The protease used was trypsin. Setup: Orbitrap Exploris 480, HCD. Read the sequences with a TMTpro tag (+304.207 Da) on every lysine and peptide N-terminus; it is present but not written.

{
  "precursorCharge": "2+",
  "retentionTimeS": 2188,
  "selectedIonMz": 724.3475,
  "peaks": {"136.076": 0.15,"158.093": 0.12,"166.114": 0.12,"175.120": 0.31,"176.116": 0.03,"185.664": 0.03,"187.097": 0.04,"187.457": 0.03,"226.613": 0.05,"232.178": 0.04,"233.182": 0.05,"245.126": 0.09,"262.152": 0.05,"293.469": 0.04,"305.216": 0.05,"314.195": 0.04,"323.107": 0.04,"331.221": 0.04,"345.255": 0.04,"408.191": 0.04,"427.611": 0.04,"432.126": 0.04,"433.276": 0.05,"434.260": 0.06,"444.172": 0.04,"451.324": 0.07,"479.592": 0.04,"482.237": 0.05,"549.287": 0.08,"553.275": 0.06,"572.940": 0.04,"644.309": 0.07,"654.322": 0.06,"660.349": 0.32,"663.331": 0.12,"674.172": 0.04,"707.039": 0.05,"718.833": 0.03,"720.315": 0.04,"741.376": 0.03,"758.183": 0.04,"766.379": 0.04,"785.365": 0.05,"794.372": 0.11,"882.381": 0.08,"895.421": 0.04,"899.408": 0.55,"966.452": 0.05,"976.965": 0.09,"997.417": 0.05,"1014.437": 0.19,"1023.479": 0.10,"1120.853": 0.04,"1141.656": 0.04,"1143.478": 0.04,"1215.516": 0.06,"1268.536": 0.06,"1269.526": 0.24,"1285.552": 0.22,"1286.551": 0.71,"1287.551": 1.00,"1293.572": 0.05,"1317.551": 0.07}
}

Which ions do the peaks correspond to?
899.408	y8
175.120	y1
1014.437	y9
136.076	immonium Y
158.093	y1-NH3
663.331	b3
794.372	b4
1023.479	b7
245.126	y2-NH3
549.287	b2
882.381	y8-NH3
553.275	y5
654.322	y6
434.260	b1
482.237	y4
785.365	y7
305.216	cleaved tag
966.452	b6
262.152	y2
997.417	y9-NH3
766.379	a4
895.421	b5
408.191	y3-NH3

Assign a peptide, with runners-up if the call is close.
EDNMTAGYSR
Match probability: 0.99

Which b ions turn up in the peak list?
b1, b2, b3, b4, b5, b6 and b7.

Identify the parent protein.
RIKEN cDNA 1500009L16 gene (1500009L16Rik, A0A1W2P6X0), residues 49 to 58.